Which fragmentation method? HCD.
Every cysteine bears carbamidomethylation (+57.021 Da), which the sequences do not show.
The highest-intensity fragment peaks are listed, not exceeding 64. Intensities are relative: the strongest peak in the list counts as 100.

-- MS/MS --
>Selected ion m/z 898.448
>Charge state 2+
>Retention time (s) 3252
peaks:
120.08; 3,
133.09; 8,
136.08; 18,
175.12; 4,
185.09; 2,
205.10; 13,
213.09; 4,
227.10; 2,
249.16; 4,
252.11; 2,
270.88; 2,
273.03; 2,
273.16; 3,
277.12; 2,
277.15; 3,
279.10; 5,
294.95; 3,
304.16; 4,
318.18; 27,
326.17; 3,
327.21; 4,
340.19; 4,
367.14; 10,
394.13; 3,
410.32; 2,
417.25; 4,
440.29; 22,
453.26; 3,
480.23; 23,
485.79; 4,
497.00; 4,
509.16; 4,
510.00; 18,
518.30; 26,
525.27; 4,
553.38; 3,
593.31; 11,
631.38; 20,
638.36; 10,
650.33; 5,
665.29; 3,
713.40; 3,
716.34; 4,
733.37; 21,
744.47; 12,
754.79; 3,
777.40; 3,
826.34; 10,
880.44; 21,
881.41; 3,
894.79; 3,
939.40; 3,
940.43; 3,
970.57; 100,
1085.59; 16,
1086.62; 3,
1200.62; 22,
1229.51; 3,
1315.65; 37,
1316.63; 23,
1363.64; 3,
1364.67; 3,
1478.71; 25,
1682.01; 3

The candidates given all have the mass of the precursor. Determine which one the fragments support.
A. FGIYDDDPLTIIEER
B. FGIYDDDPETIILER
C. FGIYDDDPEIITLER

C (FGIYDDDPEIITLER).

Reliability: high
Assigned peaks: y1 = 175.12; y2 = 304.16; y3 = 417.25; y4 = 518.30; y5 = 631.38; y6 = 744.47; y8 = 970.57; y8^2 = 485.79; y9 = 1085.59; y10 = 1200.62; y11 = 1315.65; y12 = 1478.71; b2 = 205.10; b3 = 318.18; b7 = 826.34; DP-CO internal = 185.09; DP internal = 213.09; PE internal = 227.10; YD internal = 279.10; PEI internal = 340.19; YDD internal = 394.13; YDDD internal = 509.16; F immonium = 120.08; Y immonium = 136.08